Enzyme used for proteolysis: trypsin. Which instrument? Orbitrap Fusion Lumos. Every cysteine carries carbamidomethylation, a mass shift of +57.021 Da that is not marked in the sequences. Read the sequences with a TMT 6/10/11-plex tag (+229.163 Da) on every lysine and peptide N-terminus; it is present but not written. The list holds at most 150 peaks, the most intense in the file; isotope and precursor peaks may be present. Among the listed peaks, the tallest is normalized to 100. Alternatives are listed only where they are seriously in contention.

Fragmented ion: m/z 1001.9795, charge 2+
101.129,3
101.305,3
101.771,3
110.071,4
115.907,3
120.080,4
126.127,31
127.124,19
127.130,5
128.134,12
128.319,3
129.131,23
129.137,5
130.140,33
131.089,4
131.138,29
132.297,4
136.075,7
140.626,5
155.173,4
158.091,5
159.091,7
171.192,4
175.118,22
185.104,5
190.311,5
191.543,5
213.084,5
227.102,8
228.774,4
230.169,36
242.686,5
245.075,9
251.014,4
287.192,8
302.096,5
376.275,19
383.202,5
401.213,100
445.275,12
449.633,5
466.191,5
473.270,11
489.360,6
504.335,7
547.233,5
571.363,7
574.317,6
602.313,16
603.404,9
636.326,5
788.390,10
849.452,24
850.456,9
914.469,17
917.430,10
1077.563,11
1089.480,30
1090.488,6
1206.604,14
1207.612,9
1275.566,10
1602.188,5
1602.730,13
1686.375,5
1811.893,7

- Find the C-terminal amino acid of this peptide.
  R (arginine).

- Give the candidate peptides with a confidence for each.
  GWEWEGDWIVDPER
Certainty: 99%
Close rivals: none found

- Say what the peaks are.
  126.13 [reporter ion] | 127.12 [reporter ion] | 127.13 [reporter ion] | 128.13 [reporter ion] | 129.13 [reporter ion] | 129.14 [reporter ion] | 130.14 [reporter ion] | 131.14 [reporter ion] | 158.09 [y1-NH3] | 159.09 [imm(W)] | 175.12 [y1] | 227.10 [internal PE] | 230.17 [cleaved tag] | 287.19 [b1] | 302.10 [internal EGD] | 383.20 [y3-H2O] | 401.21 [y3] | 445.28 [a2] | 473.27 [b2] | 574.32 [a3] | 602.31 [b3] | 788.39 [b4] | 914.47 [y7] | 917.43 [b5] | 1089.48 [b7] | 1090.49 [b7 M+1] | 1275.57 [b8] | 1602.73 [b11]
Further peaks fit a co-eluting peptide: LVEYDIDEVVYDEDSPYQNIK, 3+, precursor 1002.17. Ions: 376.28 [y1] | 489.36 [y2] | 571.36 [b3] | 603.40 [y3] | 849.45 [b5] | 1077.56 [b7] | 1206.60 [b8]